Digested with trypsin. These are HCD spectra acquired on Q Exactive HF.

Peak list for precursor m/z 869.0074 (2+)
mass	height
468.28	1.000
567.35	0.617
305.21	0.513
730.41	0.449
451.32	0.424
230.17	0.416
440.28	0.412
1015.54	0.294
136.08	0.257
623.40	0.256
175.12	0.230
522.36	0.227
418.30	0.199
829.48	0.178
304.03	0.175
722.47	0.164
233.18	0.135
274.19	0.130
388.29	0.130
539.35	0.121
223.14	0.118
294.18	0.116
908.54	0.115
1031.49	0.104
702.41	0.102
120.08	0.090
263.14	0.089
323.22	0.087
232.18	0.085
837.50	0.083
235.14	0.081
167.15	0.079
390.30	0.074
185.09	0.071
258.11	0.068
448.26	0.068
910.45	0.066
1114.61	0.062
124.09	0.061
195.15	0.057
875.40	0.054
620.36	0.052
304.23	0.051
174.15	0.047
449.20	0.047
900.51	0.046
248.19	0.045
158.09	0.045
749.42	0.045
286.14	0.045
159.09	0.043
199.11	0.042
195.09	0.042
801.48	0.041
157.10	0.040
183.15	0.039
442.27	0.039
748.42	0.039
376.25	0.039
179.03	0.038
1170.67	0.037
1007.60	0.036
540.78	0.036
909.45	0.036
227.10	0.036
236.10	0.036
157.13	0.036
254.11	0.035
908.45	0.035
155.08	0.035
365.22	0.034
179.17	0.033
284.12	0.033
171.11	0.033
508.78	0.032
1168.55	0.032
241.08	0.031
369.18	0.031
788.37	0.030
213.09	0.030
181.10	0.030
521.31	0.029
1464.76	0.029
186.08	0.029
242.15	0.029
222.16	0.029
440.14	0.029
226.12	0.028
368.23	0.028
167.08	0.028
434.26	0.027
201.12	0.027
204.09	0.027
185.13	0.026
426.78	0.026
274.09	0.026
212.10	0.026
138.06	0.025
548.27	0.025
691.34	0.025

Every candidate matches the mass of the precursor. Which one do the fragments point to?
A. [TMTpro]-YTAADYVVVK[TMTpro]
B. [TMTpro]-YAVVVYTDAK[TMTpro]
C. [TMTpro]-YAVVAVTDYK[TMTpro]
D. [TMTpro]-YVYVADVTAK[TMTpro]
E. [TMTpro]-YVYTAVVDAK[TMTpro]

D fits best.

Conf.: high
Identified fragments:
mz,ion
136.08,imm(Y)
171.11,int. VA
201.12,int. VT
235.14,int. VY-CO
263.14,int. VY
286.14,int. VAD
305.21,intact tag
440.28,a1
449.20,int. YVAD
451.32,y1
468.28,b1
522.36,y2
539.35,a2
567.35,b2
623.40,y3
702.41,a3
722.47,y4
730.41,b3
801.48,a4
829.48,b4
837.50,y5
900.51,b5
908.54,y6
1007.60,y7
1015.54,b6
1114.61,b7
1170.67,y8